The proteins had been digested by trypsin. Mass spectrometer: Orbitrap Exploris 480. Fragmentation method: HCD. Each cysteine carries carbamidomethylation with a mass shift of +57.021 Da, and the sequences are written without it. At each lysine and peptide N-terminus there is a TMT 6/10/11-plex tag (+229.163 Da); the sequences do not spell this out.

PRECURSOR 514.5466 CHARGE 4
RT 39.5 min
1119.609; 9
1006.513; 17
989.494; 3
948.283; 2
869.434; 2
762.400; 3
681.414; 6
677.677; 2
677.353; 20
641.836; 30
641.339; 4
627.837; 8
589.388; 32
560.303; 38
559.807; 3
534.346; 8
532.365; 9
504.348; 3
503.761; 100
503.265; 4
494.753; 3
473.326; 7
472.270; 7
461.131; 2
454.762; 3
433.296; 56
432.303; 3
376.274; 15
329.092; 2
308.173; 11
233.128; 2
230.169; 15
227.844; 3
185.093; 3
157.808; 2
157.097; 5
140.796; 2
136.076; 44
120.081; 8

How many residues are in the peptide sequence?
The peptide has 14 residues.

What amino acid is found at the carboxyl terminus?
K (lysine).

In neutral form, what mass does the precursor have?
Subtract 1.00728 from the m/z and multiply the result by 4: 2054.157 Da.

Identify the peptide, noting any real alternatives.
RNDYLDIYAIGVGK (confidence 99%)

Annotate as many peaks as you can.
136.076 = imm Y; 157.097 = int(GV); 230.169 = cleaved tag; 308.173 = b3^2+; 376.274 = y1; 433.296 = y2; 494.753 = b6-H2O^2+; 503.761 = b6^2+; 532.365 = y3; 560.303 = b7^2+; 589.388 = y4; 641.836 = b8^2+; 677.353 = b9^2+; 762.400 = b11^2+; 989.494 = b6-NH3; 1006.513 = b6; 1119.609 = b7

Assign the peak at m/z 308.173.
That's b3^2+ at m/z 308.173, in other words the first 3 residues (RND), charge 2+.

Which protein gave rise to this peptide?
Complement C2 (C2, P06681), residues 402 to 415.

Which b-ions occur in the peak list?
b3, b6, b7, b8, b9 and b11.

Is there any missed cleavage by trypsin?
The count is 1, after R1.